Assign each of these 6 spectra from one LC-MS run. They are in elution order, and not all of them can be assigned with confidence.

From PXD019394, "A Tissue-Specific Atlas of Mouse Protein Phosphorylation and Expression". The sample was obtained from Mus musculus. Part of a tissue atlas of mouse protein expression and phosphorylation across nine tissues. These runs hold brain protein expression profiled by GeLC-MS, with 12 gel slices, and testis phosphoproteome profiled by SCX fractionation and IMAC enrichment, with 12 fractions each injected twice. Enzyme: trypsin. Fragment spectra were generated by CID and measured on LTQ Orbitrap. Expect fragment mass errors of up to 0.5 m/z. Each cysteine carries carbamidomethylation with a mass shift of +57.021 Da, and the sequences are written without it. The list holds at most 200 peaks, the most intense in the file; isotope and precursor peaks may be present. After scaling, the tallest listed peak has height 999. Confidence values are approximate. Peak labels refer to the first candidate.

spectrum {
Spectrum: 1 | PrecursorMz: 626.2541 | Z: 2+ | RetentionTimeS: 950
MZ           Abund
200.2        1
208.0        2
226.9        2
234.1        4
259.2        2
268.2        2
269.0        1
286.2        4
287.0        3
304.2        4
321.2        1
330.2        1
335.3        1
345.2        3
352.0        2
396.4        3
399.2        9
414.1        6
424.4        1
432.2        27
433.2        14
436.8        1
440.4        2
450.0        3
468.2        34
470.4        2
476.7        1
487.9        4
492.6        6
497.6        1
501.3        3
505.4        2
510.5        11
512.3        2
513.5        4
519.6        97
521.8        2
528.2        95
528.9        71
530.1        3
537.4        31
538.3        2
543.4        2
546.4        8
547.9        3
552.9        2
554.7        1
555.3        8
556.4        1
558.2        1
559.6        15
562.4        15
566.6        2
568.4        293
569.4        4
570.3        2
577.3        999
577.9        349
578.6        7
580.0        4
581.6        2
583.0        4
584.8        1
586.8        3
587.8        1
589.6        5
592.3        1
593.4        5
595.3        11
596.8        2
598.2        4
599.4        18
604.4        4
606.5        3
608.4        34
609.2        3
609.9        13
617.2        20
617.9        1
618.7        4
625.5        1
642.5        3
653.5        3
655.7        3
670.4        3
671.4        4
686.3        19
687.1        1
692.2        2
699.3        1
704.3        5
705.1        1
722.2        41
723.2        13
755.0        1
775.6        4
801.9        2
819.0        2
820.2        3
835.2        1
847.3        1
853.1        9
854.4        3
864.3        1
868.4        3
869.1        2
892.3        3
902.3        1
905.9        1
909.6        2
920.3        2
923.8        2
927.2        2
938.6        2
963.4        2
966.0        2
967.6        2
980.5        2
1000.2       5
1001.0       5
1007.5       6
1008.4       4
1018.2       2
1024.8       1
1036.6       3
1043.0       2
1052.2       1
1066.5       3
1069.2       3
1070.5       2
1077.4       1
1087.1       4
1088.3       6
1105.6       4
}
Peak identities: y4 432.2 | b4-H3PO4 468.2 | b6-H3PO4 722.2 | prec-H3PO4^2+ 577.3 | prec-H2O^2+ 617.2 | b6-H3PO4 isotope 723.2
ID: REIS(+79.97)SS(+79.97)PTSK, tentative, 60%; or REIS(+79.97)S(+79.97)SPTSK, doubtful, 15%; or REISS(+79.97)S(+79.97)PTSK, doubtful, 10%; or other, doubtful, 15%
Positional isomers that this scan does not fully resolve.
Organism: Mus musculus

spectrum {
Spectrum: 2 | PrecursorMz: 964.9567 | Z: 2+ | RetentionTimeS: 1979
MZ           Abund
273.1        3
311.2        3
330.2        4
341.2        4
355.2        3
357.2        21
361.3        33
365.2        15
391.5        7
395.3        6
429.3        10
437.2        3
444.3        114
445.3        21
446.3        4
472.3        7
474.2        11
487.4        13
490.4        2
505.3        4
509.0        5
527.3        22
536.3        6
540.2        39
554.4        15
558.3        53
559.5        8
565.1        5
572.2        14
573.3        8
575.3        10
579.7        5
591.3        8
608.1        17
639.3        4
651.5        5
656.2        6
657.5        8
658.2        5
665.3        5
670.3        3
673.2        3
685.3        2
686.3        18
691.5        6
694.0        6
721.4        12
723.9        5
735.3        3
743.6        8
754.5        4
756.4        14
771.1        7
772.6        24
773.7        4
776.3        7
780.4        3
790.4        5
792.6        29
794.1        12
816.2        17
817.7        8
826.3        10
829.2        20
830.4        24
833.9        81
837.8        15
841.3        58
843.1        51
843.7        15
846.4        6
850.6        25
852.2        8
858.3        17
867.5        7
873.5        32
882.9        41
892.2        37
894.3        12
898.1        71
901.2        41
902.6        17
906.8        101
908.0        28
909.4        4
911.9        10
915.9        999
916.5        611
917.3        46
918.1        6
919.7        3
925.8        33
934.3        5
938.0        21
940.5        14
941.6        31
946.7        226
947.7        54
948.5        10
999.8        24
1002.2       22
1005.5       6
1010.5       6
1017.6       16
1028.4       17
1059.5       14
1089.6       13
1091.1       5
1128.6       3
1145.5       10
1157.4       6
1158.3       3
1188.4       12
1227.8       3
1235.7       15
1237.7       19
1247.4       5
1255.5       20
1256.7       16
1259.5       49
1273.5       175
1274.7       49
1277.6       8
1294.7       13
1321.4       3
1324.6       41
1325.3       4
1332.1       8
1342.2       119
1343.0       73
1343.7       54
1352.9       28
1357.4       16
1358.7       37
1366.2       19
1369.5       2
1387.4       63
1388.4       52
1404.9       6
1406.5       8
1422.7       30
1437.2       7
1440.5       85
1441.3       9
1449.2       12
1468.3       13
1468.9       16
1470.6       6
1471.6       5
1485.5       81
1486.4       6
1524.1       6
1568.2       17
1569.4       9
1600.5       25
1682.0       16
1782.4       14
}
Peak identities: y4 444.3 | y7 772.6 | y12 1273.5 | y13 1440.5 | y15^2+ 841.3 | b3 361.3 | b13 1485.5 | y13-H2O 1422.7 | y15-H3PO4^2+ 792.6 | b5-H3PO4 558.3 | b8-H3PO4 829.2 | b12-H3PO4 1259.5 | b13-H3PO4 1387.4 | b16-H3PO4^2+ 843.1 | prec-H3PO4^2+ 915.9 | y4 isotope 445.3 | y7 isotope 773.7 | y12 isotope 1274.7 | b13-H3PO4 isotope 1388.4 | y13 isotope 1441.3 | b13 isotope 1486.4
ID: SCIKS(+79.97)PSSTESLQPTVK, fairly confident, 95%
Molecular formula: C77H134N21O32PS
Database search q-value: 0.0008
Organism: Mus musculus

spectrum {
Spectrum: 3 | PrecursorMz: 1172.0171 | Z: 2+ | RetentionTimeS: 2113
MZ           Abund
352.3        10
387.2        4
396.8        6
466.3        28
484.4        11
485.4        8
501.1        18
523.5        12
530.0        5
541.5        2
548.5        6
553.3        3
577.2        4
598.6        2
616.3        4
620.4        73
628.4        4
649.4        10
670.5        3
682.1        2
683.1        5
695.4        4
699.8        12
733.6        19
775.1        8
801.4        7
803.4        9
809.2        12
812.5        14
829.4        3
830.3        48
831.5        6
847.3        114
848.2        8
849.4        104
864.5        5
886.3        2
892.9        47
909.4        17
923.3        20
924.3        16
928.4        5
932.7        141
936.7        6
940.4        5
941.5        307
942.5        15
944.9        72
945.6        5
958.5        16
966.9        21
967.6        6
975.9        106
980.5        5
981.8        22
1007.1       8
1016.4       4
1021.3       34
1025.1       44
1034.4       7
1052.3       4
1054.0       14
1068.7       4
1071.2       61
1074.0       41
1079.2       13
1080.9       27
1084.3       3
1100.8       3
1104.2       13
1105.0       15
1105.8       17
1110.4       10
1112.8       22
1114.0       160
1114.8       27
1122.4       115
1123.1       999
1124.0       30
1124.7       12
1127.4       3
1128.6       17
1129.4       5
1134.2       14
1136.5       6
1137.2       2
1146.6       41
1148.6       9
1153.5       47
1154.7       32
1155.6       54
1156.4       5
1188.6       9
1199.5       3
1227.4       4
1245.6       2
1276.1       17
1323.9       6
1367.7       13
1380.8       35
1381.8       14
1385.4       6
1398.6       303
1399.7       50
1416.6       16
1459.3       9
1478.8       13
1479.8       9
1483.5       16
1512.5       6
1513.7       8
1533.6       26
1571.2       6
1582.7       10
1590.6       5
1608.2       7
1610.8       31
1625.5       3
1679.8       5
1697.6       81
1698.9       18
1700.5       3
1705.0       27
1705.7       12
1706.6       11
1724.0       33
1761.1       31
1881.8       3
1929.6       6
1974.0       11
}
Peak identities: y5 620.4 | y13 1398.6 | y16 1697.6 | y16^2+ 849.4 | y17^2+ 892.9 | y18^2+ 941.5 | y19^2+ 1025.1 | b15 1610.8 | y10-H2O 1155.6 | y13-H2O 1380.8 | y18-H2O^2+ 932.7 | y19-H3PO4^2+ 975.9 | b8-H3PO4 847.3 | a10 1071.2 | prec-H3PO4^2+ 1123.1 | b8-H3PO4 isotope 848.2 | y13-H2O isotope 1381.8 | y13 isotope 1399.7
ID: MYS(+79.97)PSPSDGPASQQPLPNHPR, fairly confident, 90%; or MYSPS(+79.97)PSDGPASQQPLPNHPR, doubtful, 10%
Positional isomers that this scan does not fully resolve.
Molecular formula: C97H148N29O35PS
Organism: Mus musculus

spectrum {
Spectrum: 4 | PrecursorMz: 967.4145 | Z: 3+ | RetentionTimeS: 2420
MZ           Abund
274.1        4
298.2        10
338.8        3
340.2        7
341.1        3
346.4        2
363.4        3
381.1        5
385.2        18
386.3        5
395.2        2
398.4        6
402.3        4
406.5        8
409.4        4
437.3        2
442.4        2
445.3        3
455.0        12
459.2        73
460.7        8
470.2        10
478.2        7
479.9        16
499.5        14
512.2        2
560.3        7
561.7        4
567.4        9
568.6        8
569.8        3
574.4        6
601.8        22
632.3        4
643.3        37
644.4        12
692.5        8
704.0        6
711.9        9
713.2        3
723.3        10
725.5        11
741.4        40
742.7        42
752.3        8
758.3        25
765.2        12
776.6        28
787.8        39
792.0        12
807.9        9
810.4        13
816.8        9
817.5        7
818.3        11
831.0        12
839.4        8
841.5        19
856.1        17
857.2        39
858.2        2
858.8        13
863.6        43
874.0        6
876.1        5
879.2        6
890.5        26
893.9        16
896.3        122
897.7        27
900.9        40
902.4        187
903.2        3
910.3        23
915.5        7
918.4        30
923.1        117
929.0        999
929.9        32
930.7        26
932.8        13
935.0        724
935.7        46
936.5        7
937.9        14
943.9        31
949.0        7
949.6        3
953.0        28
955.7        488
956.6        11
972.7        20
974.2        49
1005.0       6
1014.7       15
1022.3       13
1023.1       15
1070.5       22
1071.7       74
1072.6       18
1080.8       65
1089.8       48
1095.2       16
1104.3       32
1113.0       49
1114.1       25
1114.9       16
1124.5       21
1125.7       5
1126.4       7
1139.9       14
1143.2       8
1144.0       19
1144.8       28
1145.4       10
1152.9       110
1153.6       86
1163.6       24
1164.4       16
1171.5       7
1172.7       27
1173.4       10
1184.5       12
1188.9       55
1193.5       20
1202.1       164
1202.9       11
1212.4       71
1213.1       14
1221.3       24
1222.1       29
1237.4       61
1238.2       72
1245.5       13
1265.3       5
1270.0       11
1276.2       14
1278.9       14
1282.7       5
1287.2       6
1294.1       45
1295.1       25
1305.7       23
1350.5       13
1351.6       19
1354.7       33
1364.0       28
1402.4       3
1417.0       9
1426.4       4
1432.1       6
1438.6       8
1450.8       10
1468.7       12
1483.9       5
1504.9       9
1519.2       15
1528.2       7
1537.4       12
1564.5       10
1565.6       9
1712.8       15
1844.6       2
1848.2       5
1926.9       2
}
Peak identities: y5 459.2 | y7 741.4 | y9 955.7 | y10 1070.5 | y17^2+ 953.0 | y19^2+ 1089.8 | y21^2+ 1202.1 | y23^2+ 1294.1 | b25^2+ 1364.0 | y7-H3PO4 643.3 | y8-H3PO4 758.3 | y10-H3PO4 972.7 | y22-H3PO4^2+ 1188.9 | b18-H3PO4^2+ 974.2 | b19-H2O^2+ 1071.7 | b21-H3PO4^2+ 1172.7 | b25-H2O^2+ 1354.7 | y20^2+ or y11-H2O 1153.6 | prec-H3PO4^3+ 935.0 | y7-H3PO4 isotope 644.4 | y9 isotope 956.6
ID: EAILAPQCLSHRGS(+79.97)ETDVDS(+79.97)DGGAVR, tentative, 60%; or EAILAPQCLSHRGSET(+79.97)DVDS(+79.97)DGGAVR, doubtful, 20%; or EAILAPQCLS(+79.97)HRGSETDVDS(+79.97)DGGAVR, doubtful, 20%
Positional isomers that this scan does not fully resolve.
Organism: Mus musculus

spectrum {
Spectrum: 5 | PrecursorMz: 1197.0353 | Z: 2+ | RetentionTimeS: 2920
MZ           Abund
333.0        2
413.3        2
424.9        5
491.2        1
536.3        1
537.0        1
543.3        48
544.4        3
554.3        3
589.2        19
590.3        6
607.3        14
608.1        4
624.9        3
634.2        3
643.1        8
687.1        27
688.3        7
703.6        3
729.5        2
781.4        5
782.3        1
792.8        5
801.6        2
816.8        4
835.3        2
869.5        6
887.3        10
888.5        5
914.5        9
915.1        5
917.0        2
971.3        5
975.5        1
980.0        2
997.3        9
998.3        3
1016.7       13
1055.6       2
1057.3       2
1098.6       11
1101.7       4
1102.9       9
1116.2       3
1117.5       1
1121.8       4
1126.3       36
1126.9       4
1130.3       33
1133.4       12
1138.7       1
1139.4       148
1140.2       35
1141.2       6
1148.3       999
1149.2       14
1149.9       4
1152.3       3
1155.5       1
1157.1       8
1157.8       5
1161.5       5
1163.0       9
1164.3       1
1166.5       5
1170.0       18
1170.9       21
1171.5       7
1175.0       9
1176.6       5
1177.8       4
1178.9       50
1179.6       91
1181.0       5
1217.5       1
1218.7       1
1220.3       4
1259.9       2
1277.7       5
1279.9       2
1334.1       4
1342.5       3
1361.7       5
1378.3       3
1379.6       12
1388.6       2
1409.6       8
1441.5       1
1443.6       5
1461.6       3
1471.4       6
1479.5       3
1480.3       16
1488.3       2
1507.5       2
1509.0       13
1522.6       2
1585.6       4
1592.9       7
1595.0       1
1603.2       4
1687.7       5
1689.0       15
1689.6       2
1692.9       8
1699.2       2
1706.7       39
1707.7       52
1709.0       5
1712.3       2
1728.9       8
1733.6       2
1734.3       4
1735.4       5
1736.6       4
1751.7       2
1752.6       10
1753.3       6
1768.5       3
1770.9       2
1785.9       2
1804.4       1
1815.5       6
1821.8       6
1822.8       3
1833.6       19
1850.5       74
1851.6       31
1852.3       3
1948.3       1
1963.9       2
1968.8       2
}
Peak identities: y5 543.3 | y15 1706.7 | b5 687.1 | b15 1850.5 | prec-H3PO4^2+ 1148.3 | y5 isotope 544.4 | b5 isotope 688.3 | b15 isotope 1851.6
ID: TRS(+79.97)FDNLTTTCENMVPLASR, doubtful, 30%; or TRSFDNLTT(+79.97)TCENMVPLASR, doubtful, 15%; or T(+79.97)RSFDNLTTTCENMVPLASR, doubtful, 15%; or TRSFDNLT(+79.97)TTCENMVPLASR, doubtful, 15%; or other, doubtful, 25%
Positional isomers that this scan does not fully resolve.

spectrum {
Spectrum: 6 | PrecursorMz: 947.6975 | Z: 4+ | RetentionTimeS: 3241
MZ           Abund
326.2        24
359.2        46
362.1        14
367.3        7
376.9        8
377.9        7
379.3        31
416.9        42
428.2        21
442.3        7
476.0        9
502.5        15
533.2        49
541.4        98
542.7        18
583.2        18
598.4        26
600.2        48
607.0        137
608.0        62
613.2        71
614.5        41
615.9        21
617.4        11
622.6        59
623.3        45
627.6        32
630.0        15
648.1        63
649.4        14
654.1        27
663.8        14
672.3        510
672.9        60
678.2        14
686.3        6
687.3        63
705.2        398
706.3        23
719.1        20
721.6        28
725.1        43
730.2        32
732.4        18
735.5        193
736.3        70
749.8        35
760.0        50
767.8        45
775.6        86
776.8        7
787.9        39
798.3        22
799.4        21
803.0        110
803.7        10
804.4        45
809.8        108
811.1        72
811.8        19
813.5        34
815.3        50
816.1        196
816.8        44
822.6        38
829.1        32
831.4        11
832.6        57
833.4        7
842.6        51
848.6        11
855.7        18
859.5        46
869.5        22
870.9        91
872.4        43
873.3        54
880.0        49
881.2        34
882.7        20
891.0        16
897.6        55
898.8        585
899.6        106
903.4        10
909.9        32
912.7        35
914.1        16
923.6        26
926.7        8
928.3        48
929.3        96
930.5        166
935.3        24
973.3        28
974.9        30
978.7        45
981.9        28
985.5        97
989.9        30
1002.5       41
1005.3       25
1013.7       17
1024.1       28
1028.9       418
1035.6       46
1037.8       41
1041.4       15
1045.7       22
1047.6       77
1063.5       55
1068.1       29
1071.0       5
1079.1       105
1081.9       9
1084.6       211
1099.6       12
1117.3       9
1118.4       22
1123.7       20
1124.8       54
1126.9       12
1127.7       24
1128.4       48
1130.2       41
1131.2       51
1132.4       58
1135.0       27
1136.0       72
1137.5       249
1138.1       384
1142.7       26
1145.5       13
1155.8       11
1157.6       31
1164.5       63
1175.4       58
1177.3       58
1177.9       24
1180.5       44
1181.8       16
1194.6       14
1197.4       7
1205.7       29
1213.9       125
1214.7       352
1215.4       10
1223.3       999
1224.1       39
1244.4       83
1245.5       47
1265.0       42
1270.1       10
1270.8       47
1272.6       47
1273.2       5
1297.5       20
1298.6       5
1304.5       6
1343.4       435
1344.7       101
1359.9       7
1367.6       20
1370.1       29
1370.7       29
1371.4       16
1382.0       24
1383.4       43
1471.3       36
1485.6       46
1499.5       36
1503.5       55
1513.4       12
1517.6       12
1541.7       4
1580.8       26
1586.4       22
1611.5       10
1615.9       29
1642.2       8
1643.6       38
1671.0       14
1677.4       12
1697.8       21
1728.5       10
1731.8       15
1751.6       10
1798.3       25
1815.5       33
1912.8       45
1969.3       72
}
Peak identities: y6 648.1 | y7 705.2 | y16^2+ 816.1 | y20^2+ 1045.7 | y23^2+ 1223.3 | y24^2+ 1272.6 | y29^3+ 1028.9 | b8 803.0 | b11 1131.2 | b12 1244.4 | b13 1343.4 | b13^2+ 672.3 | b20^2+ 1079.1 | y15-H2O 1499.5 | y23-H2O^2+ 1213.9 | y7 isotope 706.3 | b12 isotope 1245.5
ID: DGSSVEEVKAELVPEQEEAMLPVEESEAAGDGVETK, fairly confident, 90%
Molecular formula: C158H255N39O66S
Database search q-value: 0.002
Organism: Mus musculus